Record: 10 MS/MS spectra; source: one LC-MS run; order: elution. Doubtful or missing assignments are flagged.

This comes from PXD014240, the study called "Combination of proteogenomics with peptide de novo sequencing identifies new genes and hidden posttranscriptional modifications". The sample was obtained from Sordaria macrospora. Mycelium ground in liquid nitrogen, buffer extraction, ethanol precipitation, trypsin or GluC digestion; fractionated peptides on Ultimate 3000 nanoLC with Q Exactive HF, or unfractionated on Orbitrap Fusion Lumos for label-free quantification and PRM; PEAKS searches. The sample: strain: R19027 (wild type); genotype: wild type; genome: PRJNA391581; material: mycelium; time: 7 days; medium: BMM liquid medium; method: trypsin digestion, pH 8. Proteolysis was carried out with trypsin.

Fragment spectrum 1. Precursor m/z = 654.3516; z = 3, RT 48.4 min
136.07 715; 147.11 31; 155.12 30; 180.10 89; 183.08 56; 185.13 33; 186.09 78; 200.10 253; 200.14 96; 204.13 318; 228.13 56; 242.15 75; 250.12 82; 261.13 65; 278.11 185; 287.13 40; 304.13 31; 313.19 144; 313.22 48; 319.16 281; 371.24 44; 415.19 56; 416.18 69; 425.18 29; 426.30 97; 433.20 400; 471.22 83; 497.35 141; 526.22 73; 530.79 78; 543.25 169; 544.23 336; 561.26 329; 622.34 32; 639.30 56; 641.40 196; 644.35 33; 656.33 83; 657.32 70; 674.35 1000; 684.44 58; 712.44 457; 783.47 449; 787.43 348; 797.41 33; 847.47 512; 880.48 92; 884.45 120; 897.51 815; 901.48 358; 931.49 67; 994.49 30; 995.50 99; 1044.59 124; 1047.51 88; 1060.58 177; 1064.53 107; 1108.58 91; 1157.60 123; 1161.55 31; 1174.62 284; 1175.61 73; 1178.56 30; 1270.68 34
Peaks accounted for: 147.11 -> y1 +K; 204.13 -> y2 +G; 319.16 -> y3 +N[Deamidated]; 433.20 -> y4 +N; 561.26 -> y5 +Q; 674.35 -> y6 +L; 787.43 -> y7 +I; 901.48 -> y8 +N; 1064.53 -> y9 +Y; 313.22 -> b3 +KLA; 426.30 -> b4 +L; 497.35 -> b5 +A; 641.40 -> b7 +SG; 712.44 -> b8 +A; 783.47 -> b9 +A; 897.51 -> b10 +N; 1060.58 -> b11 +Y; 530.79 -> b11++; 1174.62 -> b12 +N; 644.35 -> b13++ +I; 415.19 -> y4-H2O; 416.18 -> y4-NH3; 544.23 -> y5-NH3; 657.32 -> y6-NH3; 884.45 -> y8-NH3; 1047.51 -> y9-NH3; 1161.55 -> y10-NH3; 880.48 -> b10-NH3; 1157.60 -> b12-NH3; 1270.68 -> b13-NH3; 684.44 -> a8; 185.13 -> internal LA; 186.09 -> internal AN; 200.10 -> internal GAA; 200.14 -> internal NI-CO; 228.13 -> internal NI; 242.15 -> internal LQ; 250.12 -> internal NY-CO; 278.11 -> internal NY; 287.13 -> internal ASGA
First choice: KLALASGAANYNILQNN[Deamidated]GK, high

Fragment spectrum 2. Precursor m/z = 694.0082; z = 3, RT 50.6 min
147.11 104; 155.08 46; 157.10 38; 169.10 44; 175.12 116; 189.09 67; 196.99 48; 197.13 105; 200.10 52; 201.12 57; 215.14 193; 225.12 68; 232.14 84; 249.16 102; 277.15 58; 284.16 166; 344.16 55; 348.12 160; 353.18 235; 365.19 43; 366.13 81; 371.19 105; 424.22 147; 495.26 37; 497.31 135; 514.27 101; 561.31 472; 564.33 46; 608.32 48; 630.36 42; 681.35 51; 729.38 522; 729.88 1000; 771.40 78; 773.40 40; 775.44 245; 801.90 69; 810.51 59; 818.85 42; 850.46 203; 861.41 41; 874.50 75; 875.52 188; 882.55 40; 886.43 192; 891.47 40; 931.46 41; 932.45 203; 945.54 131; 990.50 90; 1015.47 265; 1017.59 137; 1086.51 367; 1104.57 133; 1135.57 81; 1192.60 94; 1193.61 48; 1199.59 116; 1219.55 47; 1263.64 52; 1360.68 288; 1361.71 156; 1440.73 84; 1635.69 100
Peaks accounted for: 175.12 -> y1 +R; 850.46 -> y7; 1135.57 -> y10 +PTS; 1192.60 -> y11 +G; 1263.64 -> y12 +A; 1360.68 -> y13 +P; 729.38 -> y14++ +P; 366.13 -> b3 +N[Deamidated]SY; 1440.73 -> b15; 348.12 -> b3-H2O; 353.18 -> internal SPPA; 424.22 -> internal PAGPT
First choice: N[Deamidated]SYLGSPPAGPTSPLEAQHR, medium

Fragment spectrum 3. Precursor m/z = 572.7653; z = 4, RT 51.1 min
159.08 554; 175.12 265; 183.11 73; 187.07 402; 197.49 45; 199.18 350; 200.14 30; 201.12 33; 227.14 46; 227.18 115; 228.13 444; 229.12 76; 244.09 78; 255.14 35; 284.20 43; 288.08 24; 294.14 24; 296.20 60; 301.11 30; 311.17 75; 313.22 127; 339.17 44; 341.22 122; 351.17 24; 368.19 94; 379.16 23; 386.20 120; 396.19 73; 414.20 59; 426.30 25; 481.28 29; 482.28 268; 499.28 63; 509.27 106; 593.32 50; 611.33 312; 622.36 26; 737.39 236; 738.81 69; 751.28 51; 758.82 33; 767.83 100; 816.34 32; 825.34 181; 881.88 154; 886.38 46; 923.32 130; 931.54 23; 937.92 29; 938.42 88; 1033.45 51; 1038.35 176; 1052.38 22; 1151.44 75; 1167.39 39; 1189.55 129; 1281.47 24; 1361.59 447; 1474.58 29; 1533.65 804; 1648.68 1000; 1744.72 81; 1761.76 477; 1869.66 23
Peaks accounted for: 175.12 -> y1 +R; 482.28 -> y4 +LGH; 611.33 -> y5 +E; 886.38 -> y7 +C[Carbamidomethyl]D; 1033.45 -> y8 +F; 1189.55 -> y9 +R; 1361.59 -> y11 +GD; 738.81 -> y12++ +D; 1533.65 -> y13 +G; 1648.68 -> y14 +N[Deamidated]; 1761.76 -> y15 +L; 937.92 -> y16++ +L; 187.07 -> b2 +GE; 244.09 -> b3 +G; 301.11 -> b4 +G; 414.20 -> b5 +L; 593.32 -> y5-H2O; 758.82 -> y13-NH3++; 1744.72 -> y15-NH3; 396.19 -> b5-H2O; 509.27 -> b6-H2O; 622.36 -> b7-H2O; 159.08 -> a2; 386.20 -> a5; 199.18 -> internal LL-CO; 201.12 -> internal LN[Deamidated]-CO; 227.18 -> internal LL; 228.13 -> internal GGL; 229.12 -> internal LN[Deamidated]; 284.20 -> internal GLL; 288.08 -> internal N[Deamidated]GD; 341.22 -> internal GGLL
First choice: GEGGLLLN[Deamidated]GDGDRFC[Carbamidomethyl]DELGHR, high

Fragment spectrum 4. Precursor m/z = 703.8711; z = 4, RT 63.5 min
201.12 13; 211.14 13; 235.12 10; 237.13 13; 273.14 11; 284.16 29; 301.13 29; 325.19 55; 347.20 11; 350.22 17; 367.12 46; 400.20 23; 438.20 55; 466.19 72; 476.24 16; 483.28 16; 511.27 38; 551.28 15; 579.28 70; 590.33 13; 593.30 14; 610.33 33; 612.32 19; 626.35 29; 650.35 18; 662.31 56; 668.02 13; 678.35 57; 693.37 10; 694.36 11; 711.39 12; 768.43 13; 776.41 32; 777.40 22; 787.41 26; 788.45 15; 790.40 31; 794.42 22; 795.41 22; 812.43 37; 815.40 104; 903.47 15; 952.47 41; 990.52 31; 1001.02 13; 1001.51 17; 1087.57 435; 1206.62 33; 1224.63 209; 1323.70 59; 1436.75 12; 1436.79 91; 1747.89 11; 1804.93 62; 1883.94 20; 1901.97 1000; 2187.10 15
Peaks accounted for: 347.20 -> y3 +ATR; 476.24 -> y4 +E; 662.31 -> y6 +GE; 790.40 -> y7 +K; 990.52 -> y9 +SI; 1087.57 -> y10 +P; 1224.63 -> y11 +H; 1323.70 -> y12 +V; 1436.79 -> y13 +I; 768.43 -> y14++ +V; 1747.89 -> y16 +D[Dehydrated]D; 1804.93 -> y17 +G; 1901.97 -> y18 +P; 1001.02 -> y19++ +V; 2187.10 -> y20 +W; 201.12 -> b2 +VT; 626.35 -> b6; 812.43 -> b7 +W; 1206.62 -> y11-H2O; 1883.94 -> y18-H2O; 284.16 -> b3-H2O; 794.42 -> b7-H2O; 795.41 -> b7-NH3; 903.47 -> b17-NH3++; 211.14 -> internal PI; 235.12 -> internal HP; 237.13 -> internal VH; 273.14 -> internal NW-CO; 301.13 -> internal NW; 325.19 -> internal PIN; 350.22 -> internal IVH; 367.12 -> internal PGD[Dehydrated]D; 400.20 -> internal NWV; 466.19 -> internal PGD[Dehydrated]DV; 511.27 -> internal PINW; 579.28 -> internal PGD[Dehydrated]DVI; 610.33 -> internal PINWV
First choice: VTTPINWVPGD[Dehydrated]DVIVHPSIKGEEATR, low or VTTPINWVPGDD[Dehydrated]VIVHPSIKGEEATR, low

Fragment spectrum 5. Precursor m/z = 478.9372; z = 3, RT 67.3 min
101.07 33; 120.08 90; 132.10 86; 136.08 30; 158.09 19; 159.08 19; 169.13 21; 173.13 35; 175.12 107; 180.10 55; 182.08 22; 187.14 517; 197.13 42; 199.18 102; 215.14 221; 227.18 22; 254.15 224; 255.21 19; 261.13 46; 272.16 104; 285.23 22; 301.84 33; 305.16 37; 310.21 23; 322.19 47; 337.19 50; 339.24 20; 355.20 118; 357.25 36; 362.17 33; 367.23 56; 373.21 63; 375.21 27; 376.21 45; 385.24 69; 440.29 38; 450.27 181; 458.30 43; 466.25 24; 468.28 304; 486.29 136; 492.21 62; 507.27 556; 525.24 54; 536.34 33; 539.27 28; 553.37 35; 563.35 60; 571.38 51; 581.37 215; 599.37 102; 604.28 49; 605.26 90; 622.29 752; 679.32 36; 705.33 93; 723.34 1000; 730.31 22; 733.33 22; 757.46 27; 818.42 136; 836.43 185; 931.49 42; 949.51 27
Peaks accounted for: 175.12 -> y1 +R; 322.19 -> y2 +F; 507.27 -> y4 +GQ; 622.29 -> y5 +N[Deamidated]; 723.34 -> y6 +T; 362.17 -> y6++; 836.43 -> y7 +I; 949.51 -> y8 +I; 215.14 -> b2 +TL; 272.16 -> b3 +G; 373.21 -> b4 +T; 486.29 -> b5 +L; 599.37 -> b6 +I; 158.09 -> y1-NH3; 305.16 -> y2-NH3; 605.26 -> y5-NH3; 705.33 -> y6-H2O; 818.42 -> y7-H2O; 466.25 -> y8-H2O++; 197.13 -> b2-H2O; 254.15 -> b3-H2O; 355.20 -> b4-H2O; 468.28 -> b5-H2O; 581.37 -> b6-H2O; 187.14 -> a2; 458.30 -> a5; 571.38 -> a6; 159.08 -> internal GT; 199.18 -> internal LI-CO; 227.18 -> internal LI; 385.24 -> internal LGTL; 101.07 -> imm. Q; 120.08 -> imm. F
First choice: TLGTLIITN[Deamidated]GQFR, high

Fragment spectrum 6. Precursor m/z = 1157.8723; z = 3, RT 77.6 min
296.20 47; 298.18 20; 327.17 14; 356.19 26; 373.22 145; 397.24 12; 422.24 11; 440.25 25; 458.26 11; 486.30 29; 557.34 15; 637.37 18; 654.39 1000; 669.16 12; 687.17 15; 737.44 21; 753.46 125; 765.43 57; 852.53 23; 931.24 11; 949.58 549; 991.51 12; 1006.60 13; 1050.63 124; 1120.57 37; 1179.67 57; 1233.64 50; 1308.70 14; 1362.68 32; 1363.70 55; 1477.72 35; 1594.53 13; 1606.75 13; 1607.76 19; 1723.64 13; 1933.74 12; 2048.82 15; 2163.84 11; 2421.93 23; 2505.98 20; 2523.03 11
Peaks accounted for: 373.22 -> y3 +PTR; 486.30 -> y4 +L; 557.34 -> y5 +A; 654.39 -> y6 +P; 753.46 -> y7 +V; 852.53 -> y8 +V; 949.58 -> y9 +P; 1050.63 -> y10 +T; 1179.67 -> y11 +E; 1308.70 -> y12 +E; 1607.76 -> y29++; 458.26 -> b5; 765.43 -> b8 +LGH; 991.51 -> b10 +PE; 1120.57 -> b11 +E; 1233.64 -> b12 +L; 1362.68 -> b13 +E; 1477.72 -> b14 +D; 1606.75 -> b15 +E; 2048.82 -> b19; 2421.93 -> b22 +DEE; 2523.03 -> b23 +T; 356.19 -> y3-NH3; 637.37 -> y6-NH3; 327.17 -> b4-H2O; 440.25 -> b5-H2O; 296.20 -> internal PVV; 298.18 -> internal TPV; 397.24 -> internal TPVV
First choice: SVASLLGHPEELEDEDDDD[Dehydrated]DEETPVVPALPTR, very low or SVASLLGHPEELEDEDDDDD[Dehydrated]EETPVVPALPTR, very low or SVASLLGHPEELEDED[Dehydrated]DDDDEETPVVPALPTR, very low or SVASLLGHPEELEDEDD[Dehydrated]DDDEETPVVPALPTR, very low

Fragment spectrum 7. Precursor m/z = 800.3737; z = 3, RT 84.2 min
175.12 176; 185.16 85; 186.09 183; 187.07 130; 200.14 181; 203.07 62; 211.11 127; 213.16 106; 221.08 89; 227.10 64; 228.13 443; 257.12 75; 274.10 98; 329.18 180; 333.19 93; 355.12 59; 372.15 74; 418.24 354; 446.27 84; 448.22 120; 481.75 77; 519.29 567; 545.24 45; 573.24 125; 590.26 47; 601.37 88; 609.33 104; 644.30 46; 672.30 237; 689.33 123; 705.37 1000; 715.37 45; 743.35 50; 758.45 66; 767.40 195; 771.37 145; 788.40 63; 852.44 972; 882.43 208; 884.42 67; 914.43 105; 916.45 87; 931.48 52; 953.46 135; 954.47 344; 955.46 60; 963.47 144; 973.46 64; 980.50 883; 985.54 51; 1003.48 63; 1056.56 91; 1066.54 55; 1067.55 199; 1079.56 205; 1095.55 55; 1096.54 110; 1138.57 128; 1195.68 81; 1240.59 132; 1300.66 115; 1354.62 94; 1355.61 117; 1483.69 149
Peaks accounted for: 175.12 -> y1 +R; 418.24 -> y4 +GSV; 519.29 -> y5 +T; 705.37 -> y6 +W; 852.44 -> y7 +F; 980.50 -> y8 +Q; 1079.56 -> y9 +V; 1354.62 -> y11 +DC[Carbamidomethyl]; 186.09 -> b2 +AN; 257.12 -> b3 +A; 590.26 -> b6 +GEF; 689.33 -> b7 +V; 788.40 -> b8 +V; 963.47 -> y8-NH3; 481.75 -> y8-H2O++; 573.24 -> b6-NH3; 672.30 -> b7-NH3; 771.37 -> b8-NH3; 187.07 -> internal GE; 200.14 -> internal VQ-CO; 228.13 -> internal VQ; 372.15 -> internal NAGE; 1355.61 -> y11 isotope
First choice: ANAGEFVVQ[Deamidated]GADC[Carbamidomethyl]VQFWTGSVR, very low or ANAGEFVVQGADC[Carbamidomethyl]VQFWTGSVR at M+1, very low

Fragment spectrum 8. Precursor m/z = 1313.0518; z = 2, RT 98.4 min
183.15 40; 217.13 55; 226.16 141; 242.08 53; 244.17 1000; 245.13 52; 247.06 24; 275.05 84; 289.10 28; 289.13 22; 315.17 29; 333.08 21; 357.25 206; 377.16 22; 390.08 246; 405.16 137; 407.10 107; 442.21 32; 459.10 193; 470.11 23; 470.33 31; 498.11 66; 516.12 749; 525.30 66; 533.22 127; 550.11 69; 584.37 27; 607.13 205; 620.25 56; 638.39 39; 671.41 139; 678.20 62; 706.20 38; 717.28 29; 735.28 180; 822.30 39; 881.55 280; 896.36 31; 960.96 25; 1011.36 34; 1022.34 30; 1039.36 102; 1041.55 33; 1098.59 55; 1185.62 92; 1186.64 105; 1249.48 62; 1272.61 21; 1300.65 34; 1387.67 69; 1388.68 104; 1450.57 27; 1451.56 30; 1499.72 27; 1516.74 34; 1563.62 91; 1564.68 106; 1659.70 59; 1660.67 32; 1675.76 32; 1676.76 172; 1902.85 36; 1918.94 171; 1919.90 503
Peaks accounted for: 244.17 -> y2 +PK; 357.25 -> y3 +I; 470.33 -> y4 +I; 584.37 -> y5 +N; 671.41 -> y6 +S; 881.55 -> y8 +PI; 1041.55 -> y9 +C[Carbamidomethyl]; 1098.59 -> y10 +G; 1185.62 -> y11 +S; 1300.65 -> y12 +D; 1387.67 -> y13 +S; 1675.76 -> y15 +C[Carbamidomethyl]Q; 1919.90 -> y17 +PF; 275.05 -> b2 +C[Pyro-carbamidomethyl]M; 390.08 -> b3 +D; 550.11 -> b4 +C[Carbamidomethyl]; 607.13 -> b5 +G; 706.20 -> b6 +V; 226.16 -> y2-H2O; 1902.85 -> y17-NH3; 247.06 -> a2; 678.20 -> a6; 217.13 -> internal PF-CO; 245.13 -> internal PF; 289.10 -> internal C[Carbamidomethyl]Q; 315.17 -> internal ISN; 333.08 -> internal DC[Carbamidomethyl]G; 405.16 -> internal PFC[Carbamidomethyl]; 407.10 -> internal MDC[Carbamidomethyl]; 525.30 -> internal PISNI; 533.22 -> internal PFC[Carbamidomethyl]Q; 620.25 -> internal PFC[Carbamidomethyl]QS; 638.39 -> internal PISNII; 735.28 -> internal PFC[Carbamidomethyl]QSD; 1388.68 -> y13 isotope
First choice: C[Pyro-carbamidomethyl]MDC[Carbamidomethyl]GVPFC[Carbamidomethyl]QSDSGC[Carbamidomethyl]PISNIIPK, medium

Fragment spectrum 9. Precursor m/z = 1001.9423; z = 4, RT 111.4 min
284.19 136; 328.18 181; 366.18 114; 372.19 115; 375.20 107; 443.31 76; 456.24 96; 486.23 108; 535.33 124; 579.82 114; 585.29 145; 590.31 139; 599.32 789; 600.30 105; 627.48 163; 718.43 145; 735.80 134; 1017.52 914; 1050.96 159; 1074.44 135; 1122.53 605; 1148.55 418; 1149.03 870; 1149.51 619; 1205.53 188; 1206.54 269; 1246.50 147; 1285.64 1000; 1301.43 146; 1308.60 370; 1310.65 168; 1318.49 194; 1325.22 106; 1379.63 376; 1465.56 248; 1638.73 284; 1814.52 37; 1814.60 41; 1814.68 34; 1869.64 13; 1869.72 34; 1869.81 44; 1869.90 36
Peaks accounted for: 718.43 -> y7; 1122.53 -> y10 +C[Carbamidomethyl]DE; 1308.60 -> y11 +W; 1379.63 -> y12 +A; 328.18 -> b3 +DVL; 456.24 -> b4 +Q; 585.29 -> b5 +E; 1074.44 -> b9; 1318.49 -> b11 +ED; 1465.56 -> b12 +F; 375.20 -> internal FLN
First choice: DVLQEEDNMEDFLNPVTETM[Oxidation]EEAWC[Carbamidomethyl]DEASATLKK at M+1, medium or DVLQEEDNM[Oxidation]EDFLNPVTETMEEAWC[Carbamidomethyl]DEASATLKK at M+1, very low

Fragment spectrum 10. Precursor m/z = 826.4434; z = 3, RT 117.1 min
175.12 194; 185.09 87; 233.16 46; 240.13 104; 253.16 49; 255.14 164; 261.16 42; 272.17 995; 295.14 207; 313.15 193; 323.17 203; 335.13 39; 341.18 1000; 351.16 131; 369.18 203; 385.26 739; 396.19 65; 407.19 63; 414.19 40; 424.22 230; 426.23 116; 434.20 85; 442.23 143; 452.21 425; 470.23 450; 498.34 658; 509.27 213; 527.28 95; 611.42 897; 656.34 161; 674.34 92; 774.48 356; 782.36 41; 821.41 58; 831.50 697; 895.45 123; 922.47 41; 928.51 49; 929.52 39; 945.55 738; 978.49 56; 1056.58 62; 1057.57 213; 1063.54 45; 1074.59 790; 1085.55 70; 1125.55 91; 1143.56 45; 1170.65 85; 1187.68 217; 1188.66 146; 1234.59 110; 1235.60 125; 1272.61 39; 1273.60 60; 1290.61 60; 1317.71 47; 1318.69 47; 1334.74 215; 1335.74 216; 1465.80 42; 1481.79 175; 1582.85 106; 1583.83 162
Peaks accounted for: 175.12 -> y1 +R; 272.17 -> y2 +P; 385.26 -> y3 +I; 498.34 -> y4 +I; 611.42 -> y5 +L; 774.48 -> y6 +Y; 831.50 -> y7 +G; 945.55 -> y8 +N; 1074.59 -> y9 +E; 1187.68 -> y10 +L; 1334.74 -> y11 +F; 1481.79 -> y12 +F; 1582.85 -> y13 +T; 369.18 -> b4; 470.23 -> b5 +T; 782.36 -> b8 +PSQ; 895.45 -> b9 +L; 1143.56 -> b11 +TF; 255.14 -> y2-NH3; 928.51 -> y8-NH3; 1056.58 -> y9-H2O; 1057.57 -> y9-NH3; 1170.65 -> y10-NH3; 1317.71 -> y11-NH3; 351.16 -> b4-H2O; 452.21 -> b5-H2O; 978.49 -> b10-H2O; 1125.55 -> b11-H2O; 1272.61 -> b12-H2O; 1273.60 -> b12-NH3; 341.18 -> a4; 442.23 -> a5; 185.09 -> internal PS; 233.16 -> internal FL-CO; 261.16 -> internal FL; 295.14 -> internal PSQ-H2O; 313.15 -> internal PSQ; 335.13 -> internal NGY; 396.19 -> internal TFF; 414.19 -> internal TPSQ; 426.23 -> internal PSQL; 509.27 -> internal LTFF; 527.28 -> internal PSQLT; 1335.74 -> y11 isotope
First choice: TD[Dehydrated]GLTPSQLTFFLENGYLIIPR, medium or T[Dehydrated]DGLTPSQLTFFLENGYLIIPR, very low